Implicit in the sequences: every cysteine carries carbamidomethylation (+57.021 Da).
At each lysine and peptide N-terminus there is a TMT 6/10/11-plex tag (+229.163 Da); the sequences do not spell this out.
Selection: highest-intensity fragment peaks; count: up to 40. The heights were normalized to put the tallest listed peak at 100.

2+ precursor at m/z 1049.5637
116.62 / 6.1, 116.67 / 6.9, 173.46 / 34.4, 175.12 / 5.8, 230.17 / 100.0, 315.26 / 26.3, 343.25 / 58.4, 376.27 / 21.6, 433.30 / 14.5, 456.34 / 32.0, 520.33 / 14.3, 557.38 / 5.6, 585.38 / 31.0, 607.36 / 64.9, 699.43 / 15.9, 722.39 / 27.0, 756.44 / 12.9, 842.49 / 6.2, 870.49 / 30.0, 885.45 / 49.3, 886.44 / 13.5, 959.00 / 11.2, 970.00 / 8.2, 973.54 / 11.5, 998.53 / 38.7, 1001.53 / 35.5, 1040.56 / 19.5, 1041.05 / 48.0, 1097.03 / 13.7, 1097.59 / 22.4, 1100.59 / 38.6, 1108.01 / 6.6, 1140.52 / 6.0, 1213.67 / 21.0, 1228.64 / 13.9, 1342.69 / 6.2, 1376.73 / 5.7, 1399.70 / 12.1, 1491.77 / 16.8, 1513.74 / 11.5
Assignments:
ion	m/z
y1	376.27
y2	433.30
y3	520.33
y4	607.36
y5	722.39
y6	885.45
y7	998.53
y8	1097.59
y9	1228.64
y10	1342.69
y11	1399.70
y12	1513.74
b1	343.25
b2	456.34
b3	585.38
b4	699.43
b5	756.44
b6	870.49
b7	1001.53
b8	1100.59
b9	1213.67
b10	1376.73
b11	1491.77
a1	315.26
a3	557.38
a6	842.49
a7	973.54
p-H2O 2+	1040.56
p-NH3 2+	1041.05
cleaved tag	230.17
Best hit: ILENGNMVIYDSSGK
Confidence: 99%
Runners-up: none in contention
Modified residues: only the fixed ones | Formula: C86[13C]8H154N20[15N]2O29S | Precursor error: -2.5 ppm | Intensity explained: 88% | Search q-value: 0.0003 | Organism: Arabidopsis thaliana

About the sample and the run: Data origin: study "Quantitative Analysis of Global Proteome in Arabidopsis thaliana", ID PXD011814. Organism(s): Arabidopsis thaliana. Conditions of this sample: material: seedling. The protein sample was treated with trypsin for digestion. Data were collected with HCD fragmentation on Q Exactive.